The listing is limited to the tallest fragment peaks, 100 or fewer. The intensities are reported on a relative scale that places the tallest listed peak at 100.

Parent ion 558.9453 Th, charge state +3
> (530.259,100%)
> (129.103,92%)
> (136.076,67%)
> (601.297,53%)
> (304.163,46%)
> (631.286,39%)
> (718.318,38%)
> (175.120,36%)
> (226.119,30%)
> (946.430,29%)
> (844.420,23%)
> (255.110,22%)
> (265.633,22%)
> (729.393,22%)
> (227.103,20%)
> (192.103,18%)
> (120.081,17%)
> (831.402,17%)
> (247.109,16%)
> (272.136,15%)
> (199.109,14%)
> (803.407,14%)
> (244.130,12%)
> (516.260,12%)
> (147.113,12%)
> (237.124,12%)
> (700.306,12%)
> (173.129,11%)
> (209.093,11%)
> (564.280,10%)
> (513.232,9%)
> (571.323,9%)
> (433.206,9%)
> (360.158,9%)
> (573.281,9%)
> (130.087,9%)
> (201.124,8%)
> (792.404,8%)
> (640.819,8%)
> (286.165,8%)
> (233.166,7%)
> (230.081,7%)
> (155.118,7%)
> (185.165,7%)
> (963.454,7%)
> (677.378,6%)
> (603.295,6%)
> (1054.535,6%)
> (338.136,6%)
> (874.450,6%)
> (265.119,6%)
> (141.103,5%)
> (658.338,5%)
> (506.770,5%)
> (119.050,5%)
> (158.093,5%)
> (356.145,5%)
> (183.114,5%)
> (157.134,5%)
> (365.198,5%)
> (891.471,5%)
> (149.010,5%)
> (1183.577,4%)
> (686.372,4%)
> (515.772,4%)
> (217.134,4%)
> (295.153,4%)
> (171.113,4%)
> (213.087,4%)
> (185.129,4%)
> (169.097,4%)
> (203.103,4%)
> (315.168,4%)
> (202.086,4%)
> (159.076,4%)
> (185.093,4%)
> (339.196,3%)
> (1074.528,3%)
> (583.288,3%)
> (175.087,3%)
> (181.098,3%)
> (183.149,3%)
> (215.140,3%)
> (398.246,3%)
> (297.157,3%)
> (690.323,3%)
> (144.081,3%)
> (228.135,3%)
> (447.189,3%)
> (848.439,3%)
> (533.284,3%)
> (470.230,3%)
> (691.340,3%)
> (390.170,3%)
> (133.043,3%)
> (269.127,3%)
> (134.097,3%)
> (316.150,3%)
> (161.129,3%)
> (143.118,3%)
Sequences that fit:
* DRPFDSIDKAPEER | almost certain, 99%
Share of listed intensity explained: 59%; Bond coverage: 11 of 13; Neutral mass: 1673.814 Da; Residues the ladder does not order: D1-R2, P3-F4
Fragment assignments: y4+ 530.259 | y5+ 601.297 | y2+ 304.163 | b5+ 631.286 | b6+ 718.318 | y1+ 175.120 | b8+ 946.430 | y7+ 844.420 | b2-NH3+ 255.110 | y4++ 265.633 | y6+ 729.393 | int PE 227.103 | immonium F 120.081 | b7+ 831.402 | b2+ 272.136 | int PE-CO 199.109 | a7+ 803.407 | int DK 244.130 | b4+ 516.260 | b6-H2O+ 700.306 | int SI-CO 173.129 | int PE-H2O 209.093 | b10-H2O++ 564.280 | y4-NH3+ 513.232 | y3+ 433.206 | int PFD 360.158 | b10++ 573.281 | int SI 201.124 | a5+ 603.295 | int PEE-H2O 338.136 | int AP-CO 141.103 | y1-NH3+ 158.093 | int PEE 356.145 | int SI-H2O 183.114 | y6++ 365.198 | int AP 169.097 | int DKA 315.168 | b9+ 1074.528 | y5-H2O+ 583.288 | a6+ 690.323 | int PFDS 447.189 | b5++ 316.150
Probable second peptide in the scan: YTEPEYVDGRGPYK [z=3] - y1+ 147.113 | b2+ 265.119 | y6+ 677.378 | y7+ 792.404 | y8+ 891.471 | y9+ 1054.535 | y10+ 1183.577

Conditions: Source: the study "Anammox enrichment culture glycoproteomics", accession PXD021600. The study covers Candidatus Kuenenia stuttgartensis and Candidatus Brocadia sapporoensis. Sample details: material: enrichment culture biomass. The digesting enzyme was trypsin. Acquired on Q Exactive with HCD.